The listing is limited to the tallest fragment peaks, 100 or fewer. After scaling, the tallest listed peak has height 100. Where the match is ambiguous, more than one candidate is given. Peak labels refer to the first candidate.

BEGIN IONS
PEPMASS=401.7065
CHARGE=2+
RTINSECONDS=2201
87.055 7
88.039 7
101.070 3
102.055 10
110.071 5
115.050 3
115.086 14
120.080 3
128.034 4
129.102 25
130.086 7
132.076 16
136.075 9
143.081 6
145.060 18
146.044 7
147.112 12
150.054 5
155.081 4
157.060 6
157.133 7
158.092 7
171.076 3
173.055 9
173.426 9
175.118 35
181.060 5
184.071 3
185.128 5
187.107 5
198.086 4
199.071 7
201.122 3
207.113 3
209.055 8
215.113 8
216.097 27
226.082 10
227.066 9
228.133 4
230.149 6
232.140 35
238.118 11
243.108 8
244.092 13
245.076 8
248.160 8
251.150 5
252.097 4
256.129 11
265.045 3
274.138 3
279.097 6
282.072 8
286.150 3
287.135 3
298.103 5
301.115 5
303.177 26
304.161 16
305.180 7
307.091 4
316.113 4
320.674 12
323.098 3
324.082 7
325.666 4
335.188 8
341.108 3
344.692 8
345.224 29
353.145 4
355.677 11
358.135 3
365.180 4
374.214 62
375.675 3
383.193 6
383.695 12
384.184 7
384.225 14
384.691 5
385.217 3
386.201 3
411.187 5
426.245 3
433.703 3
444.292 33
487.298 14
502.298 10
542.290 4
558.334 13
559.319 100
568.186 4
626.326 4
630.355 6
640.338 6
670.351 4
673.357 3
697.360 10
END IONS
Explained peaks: 175.118 -> y1 +R | 232.140 -> y2 +G | 303.177 -> y3 +A | 374.214 -> y4 +A | 487.298 -> y5 +L | 558.334 -> y6 +A | 673.357 -> y7 +D | 245.076 -> b2 +ED | 316.113 -> b3 +A | 158.092 -> y1-17 | 215.113 -> y2-17 | 286.150 -> y3-17 | 227.066 -> b2-18 | 298.103 -> b3-18 | 411.187 -> b4-18 | 102.055 -> a1 | 88.039 -> immonium D
Proposed peptide: EDALAAGR
Estimated confidence: 0.99
Modified residues: none
Matched intensity: 26%
Bond coverage: 7 of 7
Measured neutral mass: 801.398 Da
Residues the ladder does not order: none
Apparently also in the isolation window: NQDVIGR, charge 2, m/z 401.21; its peaks: 243.108 -> b2 | 345.224 -> y3 | 358.135 -> b3 | 444.292 -> y4 | 559.319 -> y5

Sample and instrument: Conditions of this sample: material: cell lysate; treatment: vehicle (DMSO); time: 4 h. The proteins underwent trypsin digestion. MS/MS acquired on Orbitrap Fusion.